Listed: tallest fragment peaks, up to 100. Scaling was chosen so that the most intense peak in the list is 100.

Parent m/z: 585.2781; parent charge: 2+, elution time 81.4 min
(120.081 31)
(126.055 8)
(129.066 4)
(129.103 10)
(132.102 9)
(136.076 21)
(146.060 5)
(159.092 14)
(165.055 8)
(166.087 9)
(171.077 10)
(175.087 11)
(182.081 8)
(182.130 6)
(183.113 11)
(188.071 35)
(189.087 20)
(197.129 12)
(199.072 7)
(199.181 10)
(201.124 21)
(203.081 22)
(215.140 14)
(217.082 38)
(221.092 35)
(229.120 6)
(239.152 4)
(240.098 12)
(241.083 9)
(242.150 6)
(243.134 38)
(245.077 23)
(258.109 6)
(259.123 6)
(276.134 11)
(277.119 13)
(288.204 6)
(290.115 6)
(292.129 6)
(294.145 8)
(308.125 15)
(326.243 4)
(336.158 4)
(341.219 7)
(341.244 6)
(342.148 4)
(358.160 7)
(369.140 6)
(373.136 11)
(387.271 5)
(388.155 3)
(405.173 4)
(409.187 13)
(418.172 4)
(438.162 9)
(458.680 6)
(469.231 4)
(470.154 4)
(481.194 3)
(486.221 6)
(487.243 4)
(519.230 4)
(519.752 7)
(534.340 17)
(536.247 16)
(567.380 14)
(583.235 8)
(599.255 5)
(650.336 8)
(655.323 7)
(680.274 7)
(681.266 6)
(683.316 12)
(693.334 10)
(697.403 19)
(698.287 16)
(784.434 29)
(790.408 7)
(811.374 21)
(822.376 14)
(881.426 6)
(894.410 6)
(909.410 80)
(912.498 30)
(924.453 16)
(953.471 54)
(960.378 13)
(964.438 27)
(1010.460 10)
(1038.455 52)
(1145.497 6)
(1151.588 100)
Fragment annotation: {"y1+ +L": 132.102, "y4+ +PEE": 487.243, "y6+ +RF": 790.408, "y7+ +Y": 953.471, "b2+ +SE": 217.082, "b4+ +YR": 536.247, "b5+ +F": 683.316, "b7+ +PE": 909.410, "b8+ +E": 1038.455, "y2-H2O+": 243.134, "y4-H2O+": 469.231, "b2-H2O+": 199.072, "a2+": 189.087, "a5+": 655.323, "a8+": 1010.460, "Imm-F": 120.081, "Imm-Y": 136.076}
Proposed peptide: SEYRFPEEL (prob. 99%)
Theoretical neutral mass: 1168.5401 Da | Matched intensity: 32% | Neutral mass: 1168.542 Da

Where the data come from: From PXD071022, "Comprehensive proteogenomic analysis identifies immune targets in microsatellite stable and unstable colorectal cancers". Taxon: Homo sapiens. Experimental condition: material: primary tumor tissue (large intestine); clinical group: colorectal adenocarcinoma; extract: HLA class I peptides (W6/32 immunoprecipitation). Protease: none. Spectra from Orbitrap Ascend.